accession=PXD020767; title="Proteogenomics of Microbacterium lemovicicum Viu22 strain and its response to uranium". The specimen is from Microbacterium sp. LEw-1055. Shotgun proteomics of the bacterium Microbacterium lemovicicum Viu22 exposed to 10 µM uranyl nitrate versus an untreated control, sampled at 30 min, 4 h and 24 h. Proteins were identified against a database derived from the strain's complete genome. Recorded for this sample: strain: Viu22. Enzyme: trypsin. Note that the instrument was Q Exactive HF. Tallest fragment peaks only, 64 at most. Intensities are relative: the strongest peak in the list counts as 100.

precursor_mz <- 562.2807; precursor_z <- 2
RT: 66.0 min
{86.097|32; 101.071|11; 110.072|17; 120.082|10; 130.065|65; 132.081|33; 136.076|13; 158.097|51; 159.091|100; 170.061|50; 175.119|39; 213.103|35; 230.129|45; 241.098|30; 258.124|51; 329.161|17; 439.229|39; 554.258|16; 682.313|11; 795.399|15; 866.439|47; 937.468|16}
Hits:
- WAALQDYTR: very high, 99%
Mods: none
Theoretical neutral mass: 1122.5458 Da
Explained intensity: 61%
Cleavages seen: 7 of 8
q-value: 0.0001
Measured neutral mass: 1122.547 Da
Order taken from the database: Y7-T8
Identified fragments:
86.097  Imm-L/I
101.071  Imm-Q
136.076  Imm-Y
159.091  Imm-W
175.119  y1
230.129  a2
258.124  b2
329.161  b3
439.229  y3
554.258  y4
682.313  y5
795.399  y6
866.439  y7
937.468  y8